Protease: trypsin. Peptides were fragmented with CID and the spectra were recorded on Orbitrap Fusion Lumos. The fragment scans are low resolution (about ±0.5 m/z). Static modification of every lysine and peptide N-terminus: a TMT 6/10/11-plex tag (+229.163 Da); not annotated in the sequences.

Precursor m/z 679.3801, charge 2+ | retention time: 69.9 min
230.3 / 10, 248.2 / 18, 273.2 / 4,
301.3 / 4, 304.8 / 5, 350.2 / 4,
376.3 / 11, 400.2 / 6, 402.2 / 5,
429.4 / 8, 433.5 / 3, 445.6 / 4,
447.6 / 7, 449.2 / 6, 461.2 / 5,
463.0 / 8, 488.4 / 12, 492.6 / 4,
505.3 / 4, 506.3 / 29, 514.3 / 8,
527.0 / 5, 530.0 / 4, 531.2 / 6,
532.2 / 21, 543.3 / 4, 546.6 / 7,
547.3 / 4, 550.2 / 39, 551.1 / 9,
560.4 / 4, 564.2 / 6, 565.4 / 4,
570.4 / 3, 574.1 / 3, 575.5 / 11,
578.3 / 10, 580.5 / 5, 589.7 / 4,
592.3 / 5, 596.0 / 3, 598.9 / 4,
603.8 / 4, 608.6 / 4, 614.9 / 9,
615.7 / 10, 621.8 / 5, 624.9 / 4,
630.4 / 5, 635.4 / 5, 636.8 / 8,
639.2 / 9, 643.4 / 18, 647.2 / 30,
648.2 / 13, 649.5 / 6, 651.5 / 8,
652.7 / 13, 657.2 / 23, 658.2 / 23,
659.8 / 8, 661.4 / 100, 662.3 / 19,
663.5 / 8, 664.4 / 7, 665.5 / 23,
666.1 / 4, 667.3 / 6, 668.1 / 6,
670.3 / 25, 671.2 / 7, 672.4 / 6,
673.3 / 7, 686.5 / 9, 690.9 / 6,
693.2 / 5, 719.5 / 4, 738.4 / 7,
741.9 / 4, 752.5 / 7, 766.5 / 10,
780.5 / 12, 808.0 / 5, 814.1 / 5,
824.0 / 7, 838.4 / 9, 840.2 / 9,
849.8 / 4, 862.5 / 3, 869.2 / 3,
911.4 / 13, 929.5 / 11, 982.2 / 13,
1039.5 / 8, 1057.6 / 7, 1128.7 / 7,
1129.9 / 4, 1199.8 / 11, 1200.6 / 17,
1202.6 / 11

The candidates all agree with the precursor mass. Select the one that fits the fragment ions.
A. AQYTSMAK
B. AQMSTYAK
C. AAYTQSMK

The answer is A, AQYTSMAK. Tally of matched b and y ions: 14 for A, 10 for B and 5 for C.

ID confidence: confident, 99%
Peak identities: a1 at 273.2 | b1 at 301.3 | y1 at 376.3 | b2 or y2-H2O at 429.4 | y3-H2O at 560.4 | y3 at 578.3 | b3 at 592.3 | y4 at 665.5 | p-H2O++ at 670.3 | y5 at 766.5 | b5 at 780.5 | b6 at 911.4 | y6 at 929.5 | y7-H2O at 1039.5 | y7 at 1057.6